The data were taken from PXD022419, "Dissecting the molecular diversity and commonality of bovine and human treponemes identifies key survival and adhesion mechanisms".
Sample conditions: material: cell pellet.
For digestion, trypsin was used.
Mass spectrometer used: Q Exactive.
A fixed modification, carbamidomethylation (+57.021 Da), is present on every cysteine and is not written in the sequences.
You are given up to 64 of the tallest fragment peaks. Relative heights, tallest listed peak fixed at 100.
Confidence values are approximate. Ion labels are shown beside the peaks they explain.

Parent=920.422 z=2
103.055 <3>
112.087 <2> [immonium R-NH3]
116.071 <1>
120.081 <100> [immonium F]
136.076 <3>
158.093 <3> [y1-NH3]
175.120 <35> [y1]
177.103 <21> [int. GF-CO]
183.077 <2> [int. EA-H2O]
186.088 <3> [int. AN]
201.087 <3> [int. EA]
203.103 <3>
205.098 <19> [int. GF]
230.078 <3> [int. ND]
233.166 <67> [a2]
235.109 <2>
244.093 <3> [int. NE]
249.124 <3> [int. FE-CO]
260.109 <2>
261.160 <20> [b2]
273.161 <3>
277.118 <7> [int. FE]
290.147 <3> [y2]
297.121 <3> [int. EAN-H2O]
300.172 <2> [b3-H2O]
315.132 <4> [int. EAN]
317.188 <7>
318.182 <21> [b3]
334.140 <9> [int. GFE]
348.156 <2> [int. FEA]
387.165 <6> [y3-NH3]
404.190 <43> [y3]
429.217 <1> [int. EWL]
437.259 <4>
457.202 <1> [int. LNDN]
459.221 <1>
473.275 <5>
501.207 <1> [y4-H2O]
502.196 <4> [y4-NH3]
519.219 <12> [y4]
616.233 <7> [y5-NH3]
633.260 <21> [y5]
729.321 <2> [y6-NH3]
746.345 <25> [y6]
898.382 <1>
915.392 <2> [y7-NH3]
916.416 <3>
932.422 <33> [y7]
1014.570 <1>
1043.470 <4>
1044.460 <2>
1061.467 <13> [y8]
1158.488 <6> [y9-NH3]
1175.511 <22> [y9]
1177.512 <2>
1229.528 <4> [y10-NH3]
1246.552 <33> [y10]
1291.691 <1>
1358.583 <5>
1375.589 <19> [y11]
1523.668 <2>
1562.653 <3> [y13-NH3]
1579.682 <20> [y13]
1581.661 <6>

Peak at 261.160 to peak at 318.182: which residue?
A difference of 57.022 is observed; it matches glycine (G), residue mass 57.021.

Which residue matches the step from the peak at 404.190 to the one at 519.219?
They sit 115.029 apart, and that matches aspartate (D) (residue mass 115.027).

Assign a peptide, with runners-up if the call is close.
FIGFEANEWLNDNDR (confidence 0.99)